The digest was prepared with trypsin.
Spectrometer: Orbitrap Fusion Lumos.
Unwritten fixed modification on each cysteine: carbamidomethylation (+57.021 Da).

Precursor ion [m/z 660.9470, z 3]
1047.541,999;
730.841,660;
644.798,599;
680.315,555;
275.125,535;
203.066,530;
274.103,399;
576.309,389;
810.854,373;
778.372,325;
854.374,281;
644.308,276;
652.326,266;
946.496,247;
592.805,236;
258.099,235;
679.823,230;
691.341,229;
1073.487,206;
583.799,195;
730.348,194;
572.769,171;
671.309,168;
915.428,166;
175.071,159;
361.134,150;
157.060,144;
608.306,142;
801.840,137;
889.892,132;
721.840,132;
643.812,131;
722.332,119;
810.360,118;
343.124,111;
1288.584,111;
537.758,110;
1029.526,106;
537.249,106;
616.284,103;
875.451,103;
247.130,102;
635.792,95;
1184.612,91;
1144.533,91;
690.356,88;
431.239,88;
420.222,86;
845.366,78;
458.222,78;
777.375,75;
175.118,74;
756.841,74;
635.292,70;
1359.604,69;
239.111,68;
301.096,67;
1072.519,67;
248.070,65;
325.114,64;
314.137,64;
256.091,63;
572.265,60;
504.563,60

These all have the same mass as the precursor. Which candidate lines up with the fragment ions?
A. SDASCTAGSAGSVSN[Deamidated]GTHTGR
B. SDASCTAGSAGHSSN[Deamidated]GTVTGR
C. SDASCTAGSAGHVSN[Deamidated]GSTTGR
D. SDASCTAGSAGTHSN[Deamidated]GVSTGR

Answer D: SDASCTAGSAGTHSN[Deamidated]GVSTGR.

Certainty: high, 98%
What each peak is: y16++ = 730.84; y14++ = 644.80; y15++ = 680.32; b2 = 203.07; b3 = 274.10; y6 = 576.31; y17++ = 810.85; y8 = 778.37; y18++ = 854.37; y7 = 691.34; y11 = 1073.49; y12++ = 572.77; y15-H2O++ = 671.31; y9 = 915.43; a2 = 175.07; b4 = 361.13; y17-H2O++ = 801.84; y19++ = 889.89; y16-H2O++ = 721.84; y16-NH3++ = 722.33; b4-H2O = 343.12; y14 = 1288.58; y11++ = 537.25; y13++ = 616.28; y14-H2O++ = 635.79; y12 = 1144.53; y4 = 420.22; y18-H2O++ = 845.37; y9++ = 458.22; y1 = 175.12; y15 = 1359.60; int TH = 239.11; int SC = 248.07; b3-H2O = 256.09